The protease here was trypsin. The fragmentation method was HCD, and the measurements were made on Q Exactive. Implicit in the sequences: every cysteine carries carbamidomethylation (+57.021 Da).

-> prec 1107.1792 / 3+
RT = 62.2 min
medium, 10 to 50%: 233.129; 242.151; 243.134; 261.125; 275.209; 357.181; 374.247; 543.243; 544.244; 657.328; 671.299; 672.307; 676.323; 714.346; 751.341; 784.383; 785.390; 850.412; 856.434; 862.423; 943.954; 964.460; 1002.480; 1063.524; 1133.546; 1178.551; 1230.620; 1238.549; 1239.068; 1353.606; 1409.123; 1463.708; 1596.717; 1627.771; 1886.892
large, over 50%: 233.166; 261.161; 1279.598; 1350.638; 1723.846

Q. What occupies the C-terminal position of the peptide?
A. Lysine, i.e. K.

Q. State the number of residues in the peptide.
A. Residue count: 29.

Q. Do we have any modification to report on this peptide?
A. No reportable modification.

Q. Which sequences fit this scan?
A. {"FIIENGGIDTEEDYPYIATDVNVCNSDKK": "high, 99%"}

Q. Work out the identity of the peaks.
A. a2 (233.166), b2 (261.161), y12 (1350.638), y15 (1723.846), y11 (1279.598), y6 (751.341), y9 (1063.524), y8 (964.460), y10 (1178.551), YP internal (261.125), b3 (374.247), y13 (1463.708), y15²⁺ (862.423), y16 (1886.892), IE internal (243.134), b7-NH3 (714.346), y2 (275.209), y7 (850.412), IEN internal (357.181), YP-CO internal (233.129), y21²⁺ (1238.549), b6-NH3 (657.328), y16²⁺ (943.954), y25²⁺ (1409.123), b14 (1596.717)

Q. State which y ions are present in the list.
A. y2, y6, y7, y8, y9, y10, y11, y12, y13, y15, y16, y21 and y25.

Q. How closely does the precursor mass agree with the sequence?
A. By calculation the m/z is 1107.1819, which means an error of -2.4 ppm.

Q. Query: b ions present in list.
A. b2, b3 and b14.